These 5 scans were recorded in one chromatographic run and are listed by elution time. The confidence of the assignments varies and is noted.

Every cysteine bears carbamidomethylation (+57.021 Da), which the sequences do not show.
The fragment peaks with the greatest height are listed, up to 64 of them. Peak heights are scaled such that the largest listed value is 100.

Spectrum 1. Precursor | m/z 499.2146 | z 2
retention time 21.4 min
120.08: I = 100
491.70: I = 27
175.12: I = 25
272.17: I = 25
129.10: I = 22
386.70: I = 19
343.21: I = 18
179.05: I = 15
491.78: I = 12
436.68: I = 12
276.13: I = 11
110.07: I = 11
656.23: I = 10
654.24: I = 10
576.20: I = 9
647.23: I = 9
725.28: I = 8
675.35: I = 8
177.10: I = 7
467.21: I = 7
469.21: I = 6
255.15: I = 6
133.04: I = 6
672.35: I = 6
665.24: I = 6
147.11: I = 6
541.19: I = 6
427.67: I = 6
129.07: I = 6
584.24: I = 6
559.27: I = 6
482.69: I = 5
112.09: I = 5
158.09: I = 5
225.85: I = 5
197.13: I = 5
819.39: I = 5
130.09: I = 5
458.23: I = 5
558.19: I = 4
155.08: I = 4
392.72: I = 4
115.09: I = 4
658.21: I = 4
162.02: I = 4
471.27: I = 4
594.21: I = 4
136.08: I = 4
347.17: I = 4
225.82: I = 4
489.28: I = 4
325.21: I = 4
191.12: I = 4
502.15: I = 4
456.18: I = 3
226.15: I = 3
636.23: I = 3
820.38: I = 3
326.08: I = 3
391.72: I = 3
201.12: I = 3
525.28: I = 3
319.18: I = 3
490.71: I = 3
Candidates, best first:
  KPGQNFM[Oxidation]C (confidence 45%)
Peak labels:
120.08: I = 100 imm. F
491.70: I = 27 ?
175.12: I = 25 ?
272.17: I = 25 ?
129.10: I = 22 ?
386.70: I = 19 ?
343.21: I = 18 ?
179.05: I = 15 y1
491.78: I = 12 ?
436.68: I = 12 ?
276.13: I = 11 ?
110.07: I = 11 ?
656.23: I = 10 ?
654.24: I = 10 ?
576.20: I = 9 ?
647.23: I = 9 ?
725.28: I = 8 ?
675.35: I = 8 ?
177.10: I = 7 ?
467.21: I = 7 ?
469.21: I = 6 ?
255.15: I = 6 ?
133.04: I = 6 imm. C(cam)
672.35: I = 6 b6
665.24: I = 6 ?
147.11: I = 6 ?
541.19: I = 6 ?
427.67: I = 6 ?
129.07: I = 6 ?
584.24: I = 6 ?
559.27: I = 6 ?
482.69: I = 5 ?
112.09: I = 5 ?
158.09: I = 5 ?
225.85: I = 5 ?
197.13: I = 5 ?
819.39: I = 5 b7
130.09: I = 5 ?
458.23: I = 5 ?
558.19: I = 4 ?
155.08: I = 4 ?
392.72: I = 4 ?
115.09: I = 4 ?
658.21: I = 4 ?
162.02: I = 4 ?
471.27: I = 4 ?
594.21: I = 4 ?
136.08: I = 4 ?
347.17: I = 4 ?
225.82: I = 4 ?
489.28: I = 4 ?
325.21: I = 4 ?
191.12: I = 4 ?
502.15: I = 4 ?
456.18: I = 3 ?
226.15: I = 3 b2
636.23: I = 3 ?
820.38: I = 3 ?
326.08: I = 3 y2
391.72: I = 3 ?
201.12: I = 3 ?
525.28: I = 3 b5
319.18: I = 3 ?
490.71: I = 3 precursor-NH3 2+

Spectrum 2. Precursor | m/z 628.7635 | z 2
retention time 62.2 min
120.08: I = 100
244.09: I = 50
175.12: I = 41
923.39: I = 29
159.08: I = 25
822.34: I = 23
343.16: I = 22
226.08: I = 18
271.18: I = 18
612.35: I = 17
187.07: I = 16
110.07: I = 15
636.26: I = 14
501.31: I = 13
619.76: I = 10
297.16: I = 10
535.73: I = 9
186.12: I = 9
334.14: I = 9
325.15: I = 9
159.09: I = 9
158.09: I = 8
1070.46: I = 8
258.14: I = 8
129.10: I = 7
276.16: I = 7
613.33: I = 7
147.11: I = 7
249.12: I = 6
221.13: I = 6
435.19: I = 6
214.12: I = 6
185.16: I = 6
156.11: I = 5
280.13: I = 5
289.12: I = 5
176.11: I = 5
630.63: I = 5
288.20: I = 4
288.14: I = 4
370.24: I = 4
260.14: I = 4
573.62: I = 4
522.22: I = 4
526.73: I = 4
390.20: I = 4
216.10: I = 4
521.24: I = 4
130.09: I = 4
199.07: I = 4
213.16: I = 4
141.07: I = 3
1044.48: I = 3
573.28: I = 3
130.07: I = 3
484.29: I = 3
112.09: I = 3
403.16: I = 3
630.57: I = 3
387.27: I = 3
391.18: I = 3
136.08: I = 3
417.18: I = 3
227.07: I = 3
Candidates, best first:
  DAFTWNMN[Deamidated]EK (confidence 60%)
  DAFTWN[Deamidated]MNEK (confidence 35%)
Protein match: SWI/SNF-related matrix-associated actin-dependent regulator of chromatin subfamily B member 1 (SMARCB1, Q12824)
Species: Homo sapiens
Peak labels (first sequence):
120.08: I = 100 imm. F
244.09: I = 50 ?
175.12: I = 41 ?
923.39: I = 29 y7
159.08: I = 25 a2
822.34: I = 23 y6
343.16: I = 22 ?
226.08: I = 18 ?
271.18: I = 18 ?
612.35: I = 17 ?
187.07: I = 16 b2
110.07: I = 15 ?
636.26: I = 14 y5
501.31: I = 13 ?
619.76: I = 10 precursor-H2O 2+
297.16: I = 10 ?
535.73: I = 9 y8 2+
186.12: I = 9 ?
334.14: I = 9 b3
325.15: I = 9 ?
159.09: I = 9 imm. W
158.09: I = 8 ?
1070.46: I = 8 y8
258.14: I = 8 y2-H2O
129.10: I = 7 y1-H2O
276.16: I = 7 y2
613.33: I = 7 ?
147.11: I = 7 y1
249.12: I = 6 FT internal
221.13: I = 6 FT-CO internal
435.19: I = 6 b4
214.12: I = 6 ?
185.16: I = 6 ?
156.11: I = 5 ?
280.13: I = 5 ?
289.12: I = 5 ?
176.11: I = 5 ?
630.63: I = 5 ?
288.20: I = 4 ?
288.14: I = 4 TW internal
370.24: I = 4 ?
260.14: I = 4 TW-CO internal
573.62: I = 4 ?
522.22: I = 4 y4
526.73: I = 4 y8-H2O 2+
390.20: I = 4 ?
216.10: I = 4 ?
521.24: I = 4 ?
130.09: I = 4 y1-NH3
199.07: I = 4 ?
213.16: I = 4 ?
141.07: I = 3 ?
1044.48: I = 3 ?
573.28: I = 3 ?
130.07: I = 3 ?
484.29: I = 3 ?
112.09: I = 3 ?
403.16: I = 3 y6-NH3 2+
630.57: I = 3 ?
387.27: I = 3 ?
391.18: I = 3 y3
136.08: I = 3 ?
417.18: I = 3 b4-H2O
227.07: I = 3 ?

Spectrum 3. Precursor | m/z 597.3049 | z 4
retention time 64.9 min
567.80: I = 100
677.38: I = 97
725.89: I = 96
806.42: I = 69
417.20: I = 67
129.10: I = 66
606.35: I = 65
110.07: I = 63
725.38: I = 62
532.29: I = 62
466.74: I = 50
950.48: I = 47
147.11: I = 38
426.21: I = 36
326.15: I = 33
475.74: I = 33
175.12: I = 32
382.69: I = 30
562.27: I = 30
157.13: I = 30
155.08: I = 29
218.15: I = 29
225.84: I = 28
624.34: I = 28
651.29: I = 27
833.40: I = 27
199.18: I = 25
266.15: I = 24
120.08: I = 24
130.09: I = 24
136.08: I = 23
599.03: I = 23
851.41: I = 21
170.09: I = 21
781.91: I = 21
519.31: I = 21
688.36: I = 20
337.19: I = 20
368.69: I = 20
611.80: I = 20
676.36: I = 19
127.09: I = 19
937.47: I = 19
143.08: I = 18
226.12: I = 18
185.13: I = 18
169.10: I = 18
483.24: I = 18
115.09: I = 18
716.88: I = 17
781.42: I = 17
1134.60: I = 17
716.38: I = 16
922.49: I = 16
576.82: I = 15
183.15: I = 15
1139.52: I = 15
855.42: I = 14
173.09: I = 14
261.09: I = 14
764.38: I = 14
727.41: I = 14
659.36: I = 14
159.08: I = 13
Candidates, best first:
  RHENNLSVLAISN[Deamidated]MEASSTLAK (confidence 98%)
Modified residues: deamidation on N13
Monoisotopic mass: 2385.1958 Da
Matched intensity: 64%
Protein match: AT-rich interactive domain-containing protein 2 (ARID2, Q68CP9)
Species: Homo sapiens
Peak labels:
567.80: I = 100 b10 2+
677.38: I = 97 y7
725.89: I = 96 ?
806.42: I = 69 y8
417.20: I = 67 b7-H2O 2+
129.10: I = 66 y1-H2O
606.35: I = 65 y6
110.07: I = 63 imm. H
725.38: I = 62 b13 2+
532.29: I = 62 b9 2+
466.74: I = 50 b8-H2O 2+
950.48: I = 47 b8
147.11: I = 38 y1
426.21: I = 36 b7 2+
326.15: I = 33 b5 2+
475.74: I = 33 b8 2+
175.12: I = 32 ?
382.69: I = 30 b6 2+
562.27: I = 30 ?
157.13: I = 30 LA-CO internal
155.08: I = 29 ?
218.15: I = 29 y2
225.84: I = 28 ?
624.34: I = 28 b11 2+
651.29: I = 27 b5
833.40: I = 27 b7-H2O
199.18: I = 25 ?
266.15: I = 24 ?
120.08: I = 24 ?
130.09: I = 24 y1-NH3
136.08: I = 23 ?
599.03: I = 23 ?
851.41: I = 21 b7
170.09: I = 21 ?
781.91: I = 21 ?
519.31: I = 21 y5
688.36: I = 20 ?
337.19: I = 20 ?
368.69: I = 20 ?
611.80: I = 20 ?
676.36: I = 19 ?
127.09: I = 19 ?
937.47: I = 19 y9
143.08: I = 18 ?
226.12: I = 18 ?
185.13: I = 18 LA internal
169.10: I = 18 ?
483.24: I = 18 ?
115.09: I = 18 ?
716.88: I = 17 ?
781.42: I = 17 ?
1134.60: I = 17 b10
716.38: I = 16 ?
922.49: I = 16 a8
576.82: I = 15 ?
183.15: I = 15 ?
1139.52: I = 15 y11
855.42: I = 14 b15 2+
173.09: I = 14 ?
261.09: I = 14 ME internal
764.38: I = 14 b6
727.41: I = 14 ?
659.36: I = 14 ?
159.08: I = 13 AS internal

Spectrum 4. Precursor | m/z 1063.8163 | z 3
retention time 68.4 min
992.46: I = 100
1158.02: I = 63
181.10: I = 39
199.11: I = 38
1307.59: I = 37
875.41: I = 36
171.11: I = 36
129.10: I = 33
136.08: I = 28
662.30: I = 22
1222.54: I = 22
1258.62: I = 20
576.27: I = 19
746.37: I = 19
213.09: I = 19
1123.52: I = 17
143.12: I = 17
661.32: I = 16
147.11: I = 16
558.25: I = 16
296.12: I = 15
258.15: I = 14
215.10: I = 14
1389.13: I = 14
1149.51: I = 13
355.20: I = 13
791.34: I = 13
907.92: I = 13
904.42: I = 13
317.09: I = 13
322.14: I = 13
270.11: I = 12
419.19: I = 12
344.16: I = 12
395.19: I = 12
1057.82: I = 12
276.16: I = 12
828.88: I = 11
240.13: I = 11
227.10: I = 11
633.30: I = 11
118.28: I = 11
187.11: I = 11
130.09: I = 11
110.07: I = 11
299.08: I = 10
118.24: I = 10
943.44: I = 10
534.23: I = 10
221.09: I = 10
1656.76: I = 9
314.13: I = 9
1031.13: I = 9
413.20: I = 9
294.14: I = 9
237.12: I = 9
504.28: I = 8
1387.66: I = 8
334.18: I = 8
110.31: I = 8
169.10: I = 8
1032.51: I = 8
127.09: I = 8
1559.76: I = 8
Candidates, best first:
  VDPTYGLES[Dehydrated]SCIAGTGPDEPEKLEGAEEEK (confidence 75%)
  VDPTYGLESS[Dehydrated]CIAGTGPDEPEKLEGAEEEK (confidence 10%)
Protein match: SWI/SNF complex subunit SMARCC1 (SMARCC1, Q92922)
Species: Homo sapiens
Peak labels (first sequence):
992.46: I = 100 y28 3+
1158.02: I = 63 y22 2+
181.10: I = 39 PT-H2O internal
199.11: I = 38 PT internal
1307.59: I = 37 y25 2+
875.41: I = 36 b8
171.11: I = 36 GL internal
129.10: I = 33 y1-H2O
136.08: I = 28 imm. Y
662.30: I = 22 y6
1222.54: I = 22 y23 2+
1258.62: I = 20 y11
576.27: I = 19 b5
746.37: I = 19 b7
213.09: I = 19 DP internal
1123.52: I = 17 y21 2+
143.12: I = 17 GL-CO internal
661.32: I = 16 PTYGLE internal
147.11: I = 16 y1
558.25: I = 16 b5-H2O
296.12: I = 15 DPT-H2O internal
258.15: I = 14 y2-H2O
215.10: I = 14 b2
1389.13: I = 14 y26 2+
1149.51: I = 13 y22-NH3 2+
355.20: I = 13 PEK internal
791.34: I = 13 y7
907.92: I = 13 y17 2+
904.42: I = 13 y8
317.09: I = 13 S[Dehydrated]SC internal
322.14: I = 13 TYG internal
270.11: I = 12 GPD internal
419.19: I = 12 PTYG internal
344.16: I = 12 ?
395.19: I = 12 b4-H2O
1057.82: I = 12 precursor-H2O 3+
276.16: I = 12 y2
828.88: I = 11 y15 2+
240.13: I = 11 ?
227.10: I = 11 EP internal
633.30: I = 11 ?
118.28: I = 11 ?
187.11: I = 11 a2
130.09: I = 11 y1-NH3
110.07: I = 11 ?
299.08: I = 10 S[Dehydrated]SC-H2O internal
118.24: I = 10 ?
943.44: I = 10 y18 2+
534.23: I = 10 ?
221.09: I = 10 YG internal
1656.76: I = 9 y15
314.13: I = 9 DPT internal
1031.13: I = 9 ?
413.20: I = 9 b4
294.14: I = 9 b3-H2O
237.12: I = 9 ?
504.28: I = 8 ?
1387.66: I = 8 y12
334.18: I = 8 YGL internal
110.31: I = 8 ?
169.10: I = 8 ?
1032.51: I = 8 ?
127.09: I = 8 ?
1559.76: I = 8 ?

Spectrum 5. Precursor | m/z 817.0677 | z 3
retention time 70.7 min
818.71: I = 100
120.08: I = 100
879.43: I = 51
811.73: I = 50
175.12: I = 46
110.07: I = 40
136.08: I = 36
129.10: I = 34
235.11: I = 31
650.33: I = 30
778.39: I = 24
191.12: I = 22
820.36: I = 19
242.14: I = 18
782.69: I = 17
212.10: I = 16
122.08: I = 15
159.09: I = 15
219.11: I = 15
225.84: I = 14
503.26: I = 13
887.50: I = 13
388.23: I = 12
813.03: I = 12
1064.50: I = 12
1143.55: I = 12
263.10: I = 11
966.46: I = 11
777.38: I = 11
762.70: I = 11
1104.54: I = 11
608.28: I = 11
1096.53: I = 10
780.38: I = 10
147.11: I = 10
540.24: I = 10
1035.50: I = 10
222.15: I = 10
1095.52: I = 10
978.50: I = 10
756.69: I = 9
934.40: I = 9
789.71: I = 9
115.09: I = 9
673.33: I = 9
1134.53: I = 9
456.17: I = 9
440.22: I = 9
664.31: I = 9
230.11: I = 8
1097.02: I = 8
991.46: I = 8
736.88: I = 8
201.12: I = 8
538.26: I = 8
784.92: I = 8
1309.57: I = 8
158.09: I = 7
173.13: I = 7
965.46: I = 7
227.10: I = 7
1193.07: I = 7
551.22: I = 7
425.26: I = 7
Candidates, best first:
  FLSCRPTEIPENDILLCESR (confidence 50%)
Peak labels:
818.71: I = 100 ?
120.08: I = 100 imm. F
879.43: I = 51 ?
811.73: I = 50 ?
175.12: I = 46 y1
110.07: I = 40 ?
136.08: I = 36 ?
129.10: I = 34 ?
235.11: I = 31 ?
650.33: I = 30 ?
778.39: I = 24 ?
191.12: I = 22 ?
820.36: I = 19 ?
242.14: I = 18 ?
782.69: I = 17 ?
212.10: I = 16 ?
122.08: I = 15 ?
159.09: I = 15 ?
219.11: I = 15 ?
225.84: I = 14 ?
503.26: I = 13 y8 2+
887.50: I = 13 ?
388.23: I = 12 ?
813.03: I = 12 ?
1064.50: I = 12 ?
1143.55: I = 12 ?
263.10: I = 11 ?
966.46: I = 11 ?
777.38: I = 11 y6
762.70: I = 11 ?
1104.54: I = 11 b9
608.28: I = 11 ?
1096.53: I = 10 ?
780.38: I = 10 b13 2+
147.11: I = 10 ?
540.24: I = 10 ?
1035.50: I = 10 ?
222.15: I = 10 ?
1095.52: I = 10 ?
978.50: I = 10 ?
756.69: I = 9 ?
934.40: I = 9 ?
789.71: I = 9 ?
115.09: I = 9 ?
673.33: I = 9 y11 2+
1134.53: I = 9 ?
456.17: I = 9 PEND internal
440.22: I = 9 ?
664.31: I = 9 b5
230.11: I = 8 ?
1097.02: I = 8 ?
991.46: I = 8 b8
736.88: I = 8 ?
201.12: I = 8 ?
538.26: I = 8 ?
784.92: I = 8 ?
1309.57: I = 8 ?
158.09: I = 7 y1-NH3
173.13: I = 7 ?
965.46: I = 7 ?
227.10: I = 7 ?
1193.07: I = 7 ?
551.22: I = 7 y4
425.26: I = 7 ?

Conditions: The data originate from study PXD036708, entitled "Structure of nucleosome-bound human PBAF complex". The material is from Homo sapiens. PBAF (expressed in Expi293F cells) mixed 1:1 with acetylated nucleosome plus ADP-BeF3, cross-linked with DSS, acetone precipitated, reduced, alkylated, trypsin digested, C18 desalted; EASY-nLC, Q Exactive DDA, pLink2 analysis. The sample: strain: Expi293F; material: purified recombinant PBAF complex bound to acetylated nucleosome; treatment: DSS cross-linking with ADP-BeF3. The protease here was trypsin. The fragmentation method was HCD, and the measurements were made on Q Exactive.